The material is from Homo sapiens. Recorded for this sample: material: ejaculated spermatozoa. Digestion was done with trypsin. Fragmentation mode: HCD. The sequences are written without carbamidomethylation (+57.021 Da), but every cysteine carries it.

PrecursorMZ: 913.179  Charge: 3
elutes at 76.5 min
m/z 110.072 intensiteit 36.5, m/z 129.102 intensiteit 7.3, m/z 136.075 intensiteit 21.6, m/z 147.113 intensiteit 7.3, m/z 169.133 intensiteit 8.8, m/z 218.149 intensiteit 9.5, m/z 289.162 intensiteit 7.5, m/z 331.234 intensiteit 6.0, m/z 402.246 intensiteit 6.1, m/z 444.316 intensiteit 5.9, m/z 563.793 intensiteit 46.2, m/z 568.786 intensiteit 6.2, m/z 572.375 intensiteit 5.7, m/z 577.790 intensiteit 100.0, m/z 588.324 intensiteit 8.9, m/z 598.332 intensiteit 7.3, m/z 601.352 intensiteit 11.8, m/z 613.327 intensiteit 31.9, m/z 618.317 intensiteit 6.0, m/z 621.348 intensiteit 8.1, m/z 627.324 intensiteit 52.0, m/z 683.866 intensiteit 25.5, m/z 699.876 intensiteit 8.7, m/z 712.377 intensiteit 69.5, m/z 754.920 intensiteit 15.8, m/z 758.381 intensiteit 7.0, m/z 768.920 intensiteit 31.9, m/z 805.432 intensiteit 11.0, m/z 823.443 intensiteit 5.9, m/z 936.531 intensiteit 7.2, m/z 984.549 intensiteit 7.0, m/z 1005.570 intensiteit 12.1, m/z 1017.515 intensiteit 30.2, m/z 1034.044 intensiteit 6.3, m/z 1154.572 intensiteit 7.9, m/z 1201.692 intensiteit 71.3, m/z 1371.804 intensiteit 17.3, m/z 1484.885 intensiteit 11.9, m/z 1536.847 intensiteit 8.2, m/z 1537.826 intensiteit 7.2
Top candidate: FRFGLPSPDHVLGLPVGNYVQLLAK [99%]
Chemical formula: C130H201N33O32; Monoisotopic mass: 2736.5115 Da; Matched intensity: 76%; Bonds covered: 15 of 24; Source protein: NADH-cytochrome b5 reductase 2 (CYB5R2, Q6BCY4); Organism: Homo sapiens
Assignments: 577.790 [b10^2], 1201.692 [y11], 712.377 [b13^2], 627.324 [b11^2], 110.072 [imm(H)], 768.920 [b14^2], 1017.515 [b9], 683.866 [b12^2], 136.075 [imm(Y)], 1371.804 [y13], 1005.570 [y9], 1484.885 [y14], 601.352 [y11^2], 805.432 [b7], 218.149 [y2], 621.348 [b5], 1154.572 [b10], 147.113 [y1], 129.102 [y1-18], 1034.044 [b19^2], 568.786 [b10-18^2], 331.234 [y3], 618.317 [b11-18^2], 444.316 [y4], 572.375 [y5]
Probably mixed in: RAEQLPQIYYIEGTLQM(ox)VWINR (3+, m/z 913.14): 289.162 [y2], 402.246 [y3], 588.324 [y4], 598.332 [b5], 823.443 [b7], 936.531 [b8]